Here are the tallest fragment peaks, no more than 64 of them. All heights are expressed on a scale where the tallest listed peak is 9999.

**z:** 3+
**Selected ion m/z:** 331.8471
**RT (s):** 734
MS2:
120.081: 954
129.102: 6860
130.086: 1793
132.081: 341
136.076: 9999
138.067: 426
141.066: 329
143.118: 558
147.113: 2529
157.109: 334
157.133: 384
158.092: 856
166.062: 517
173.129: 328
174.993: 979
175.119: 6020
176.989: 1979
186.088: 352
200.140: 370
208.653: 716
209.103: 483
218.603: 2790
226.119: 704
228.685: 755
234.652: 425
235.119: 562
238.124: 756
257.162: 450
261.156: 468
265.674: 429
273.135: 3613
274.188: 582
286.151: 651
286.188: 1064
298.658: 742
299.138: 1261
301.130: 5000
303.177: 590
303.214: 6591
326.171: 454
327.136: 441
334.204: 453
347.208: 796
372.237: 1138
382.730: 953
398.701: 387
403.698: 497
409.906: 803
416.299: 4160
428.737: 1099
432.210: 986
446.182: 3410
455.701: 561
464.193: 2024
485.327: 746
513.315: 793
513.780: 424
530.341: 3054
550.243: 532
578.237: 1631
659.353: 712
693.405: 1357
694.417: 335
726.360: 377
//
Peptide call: HYYNIKR
Confidence: 0.99
Modifications: none | Backbone bonds with an ion: 6 of 6 | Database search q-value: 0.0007 | Precursor neutral mass: 992.519 Da
Matched peaks: 136.076 (imm Y) | 157.109 (y1-H2O) | 158.092 (y1-NH3) | 175.119 (y1) | 200.140 (y3-NH3++) | 208.653 (y3++) | 257.162 (y4-NH3++) | 265.674 (y4++) | 273.135 (a2) | 286.188 (y2-NH3) | 299.138 (int(YY-CO)) | 301.130 (b2) | 303.214 (y2) | 326.171 (precursor-NH3+++) | 327.136 (int(YY)) | 347.208 (y5++) | 416.299 (y3) | 428.737 (y6++) | 446.182 (b3-H2O) | 464.193 (b3) | 513.315 (y4-NH3) | 530.341 (y4) | 550.243 (a4) | 578.237 (b4) | 693.405 (y5)

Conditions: The proteins had been digested by trypsin. MS/MS on Q Exactive HF, fragmentation by HCD.